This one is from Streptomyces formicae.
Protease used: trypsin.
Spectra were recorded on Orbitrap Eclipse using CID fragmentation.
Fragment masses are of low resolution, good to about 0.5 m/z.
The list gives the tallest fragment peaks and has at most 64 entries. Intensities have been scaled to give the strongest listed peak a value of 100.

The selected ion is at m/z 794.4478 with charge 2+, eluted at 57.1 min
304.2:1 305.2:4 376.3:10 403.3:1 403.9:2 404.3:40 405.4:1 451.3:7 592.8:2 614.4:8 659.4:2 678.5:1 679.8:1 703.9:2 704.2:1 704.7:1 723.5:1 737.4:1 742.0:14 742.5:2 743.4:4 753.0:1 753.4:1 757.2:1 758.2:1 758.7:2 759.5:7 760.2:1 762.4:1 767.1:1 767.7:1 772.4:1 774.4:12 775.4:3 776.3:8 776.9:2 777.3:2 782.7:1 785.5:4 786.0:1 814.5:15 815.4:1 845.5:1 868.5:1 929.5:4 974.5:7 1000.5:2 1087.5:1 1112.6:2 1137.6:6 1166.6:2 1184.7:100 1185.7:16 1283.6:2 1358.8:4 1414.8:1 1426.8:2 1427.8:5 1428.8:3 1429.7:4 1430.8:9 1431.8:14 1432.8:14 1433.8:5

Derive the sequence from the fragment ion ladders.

The precursor sits at m/z 794.4478 with charge 2+, so the neutral mass is 1586.881 Da.

Series: y; read from: C-terminus; start: water plus a proton (19.018):
y1 451.3: +432.3 = K(+304.21)
y2 614.4: +163.1 = Y
y3 743.4: +129.0 = E
y4 814.5: +71.1 = A
y5 929.5: +115.0 = D
y6 1000.5: +71.0 = A
y8 1184.7: +184.2 = perhaps A + L/I, or P + S (order unknown)
Going from the last y ion to the whole peptide (MH+): 403.2 = V with the terminal +304.21

Reading the b ions from the N-terminus, with a proton (1.007) as the start:
b1 404.3: +403.3 = V with the terminal +304.21
b(n) 659.4: +255.1 = perhaps R + V (order unknown)
b(n) 774.4: +115.0 = D
b(n) 974.5: +200.1 = perhaps A + E, or L/I + S, or T + V (order unknown)
b(n) 1137.6: +163.1 = Y
Subtract the last b ion from the whole peptide (MH+, less water): 432.3 = K(+304.21)

From these steps alone: (tmtpro)-V<gap 184.2>ADAEYK(tmtpro).

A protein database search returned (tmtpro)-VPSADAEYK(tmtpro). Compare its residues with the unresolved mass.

PS weighs 184.085, for the gap of 184.2.
Peptide mass: 1586.880 Da (calculated).

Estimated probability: 99%
Identified fragments: 376.3 (a1), 404.3 (b1), 405.4 (b1 M+1), 451.3 (y1), 592.8 (y8²⁺), 614.4 (y2), 659.4 (b4), 743.4 (y3), 774.4 (b5), 775.4 (b5 M+1), 785.5 (p-H2O²⁺), 814.5 (y4), 815.4 (y4 M+1), 929.5 (y5), 974.5 (b7), 1000.5 (y6), 1137.6 (b8), 1184.7 (y8), 1185.7 (y8 M+1)